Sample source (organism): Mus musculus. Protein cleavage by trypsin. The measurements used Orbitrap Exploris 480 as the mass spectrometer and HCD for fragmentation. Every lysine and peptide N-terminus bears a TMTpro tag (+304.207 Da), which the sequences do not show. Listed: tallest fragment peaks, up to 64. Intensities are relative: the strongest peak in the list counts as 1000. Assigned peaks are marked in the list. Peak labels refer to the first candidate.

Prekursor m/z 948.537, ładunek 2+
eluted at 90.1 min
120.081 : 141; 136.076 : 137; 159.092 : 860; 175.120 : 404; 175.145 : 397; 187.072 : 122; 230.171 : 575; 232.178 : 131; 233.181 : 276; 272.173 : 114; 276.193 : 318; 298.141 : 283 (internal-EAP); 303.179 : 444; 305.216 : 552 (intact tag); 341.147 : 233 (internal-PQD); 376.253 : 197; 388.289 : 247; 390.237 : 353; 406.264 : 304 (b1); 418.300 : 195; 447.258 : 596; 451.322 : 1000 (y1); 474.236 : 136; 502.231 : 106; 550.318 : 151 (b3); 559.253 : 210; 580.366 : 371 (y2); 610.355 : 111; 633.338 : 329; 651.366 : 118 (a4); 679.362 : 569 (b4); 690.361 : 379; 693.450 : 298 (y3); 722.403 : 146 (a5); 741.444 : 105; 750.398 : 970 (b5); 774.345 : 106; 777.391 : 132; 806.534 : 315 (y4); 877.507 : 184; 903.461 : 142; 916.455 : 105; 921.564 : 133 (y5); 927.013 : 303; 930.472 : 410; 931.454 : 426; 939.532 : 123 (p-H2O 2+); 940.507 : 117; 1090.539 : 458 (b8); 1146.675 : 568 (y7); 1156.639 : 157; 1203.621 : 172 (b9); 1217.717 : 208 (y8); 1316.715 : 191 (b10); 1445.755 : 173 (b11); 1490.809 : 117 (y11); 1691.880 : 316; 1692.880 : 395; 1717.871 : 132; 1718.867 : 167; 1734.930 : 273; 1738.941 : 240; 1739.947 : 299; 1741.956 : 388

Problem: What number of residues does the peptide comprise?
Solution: A total of 12 residues.

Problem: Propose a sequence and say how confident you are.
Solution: TGSEAPQDLLEK
How sure: 99%

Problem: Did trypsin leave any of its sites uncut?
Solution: Count: 0.

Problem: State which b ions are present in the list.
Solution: b1, b3, b4, b5, b8, b9, b10 and b11.